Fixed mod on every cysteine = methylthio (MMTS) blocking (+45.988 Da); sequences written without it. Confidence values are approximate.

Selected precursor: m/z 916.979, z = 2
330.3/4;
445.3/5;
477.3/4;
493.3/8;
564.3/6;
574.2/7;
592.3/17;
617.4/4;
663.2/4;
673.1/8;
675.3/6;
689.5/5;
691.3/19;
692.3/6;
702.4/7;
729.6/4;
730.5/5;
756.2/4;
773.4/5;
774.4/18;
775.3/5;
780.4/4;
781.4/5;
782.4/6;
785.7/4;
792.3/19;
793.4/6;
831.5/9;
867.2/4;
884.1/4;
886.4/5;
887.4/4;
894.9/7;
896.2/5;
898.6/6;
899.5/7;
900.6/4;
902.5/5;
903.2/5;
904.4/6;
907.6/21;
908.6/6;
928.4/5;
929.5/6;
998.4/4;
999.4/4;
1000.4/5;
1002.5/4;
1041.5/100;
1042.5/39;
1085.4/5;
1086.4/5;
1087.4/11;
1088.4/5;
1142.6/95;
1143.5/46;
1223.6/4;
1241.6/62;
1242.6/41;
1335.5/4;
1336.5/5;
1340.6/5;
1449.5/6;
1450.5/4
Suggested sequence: FDDDVVTPITLEEVLK (confidence 0.99)
Modifications: none
Molecular formula: C83H133N17O29
Calculated mass: 1831.9455 Da
Protein: Ubiquitin carboxyl-terminal hydrolase (BEMITA_LOCUS1660, A0A9P0A1D1)
Protein's organism: Bemisia tabaci
Neutral mass: 1831.943 Da
Stretches of unproven order: F1-D4, P8-I9, E12-K16
Peak labels: 493.3: b4, 564.3: a5, 574.2: b5-H2O, 592.3: b5, 617.4: y5, 663.2: a6, 673.1: b6-H2O, 691.3: b6, 692.3: b6 isotope, 730.5: y6, 774.4: b7-H2O, 775.3: b7-H2O isotope, 792.3: b7, 793.4: b7 isotope, 831.5: y7, 907.6: parent-H2O²⁺, 1002.5: b9, 1041.5: y9, 1042.5: y9 isotope, 1085.4: b10-H2O, 1142.6: y10, 1143.5: y10 isotope, 1241.6: y11, 1242.6: y11 isotope

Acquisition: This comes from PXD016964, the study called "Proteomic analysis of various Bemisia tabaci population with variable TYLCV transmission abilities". The sample was sourced from Bemisia tabaci. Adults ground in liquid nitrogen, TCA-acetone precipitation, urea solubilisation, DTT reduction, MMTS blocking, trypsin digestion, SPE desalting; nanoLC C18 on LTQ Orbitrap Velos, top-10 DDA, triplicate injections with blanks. Sample conditions: material: whole adult insects; medium: cotton seedlings. The digestion used trypsin. The instrument was LTQ Orbitrap Velos. MS2 resolution: low (0.5 m/z tolerance).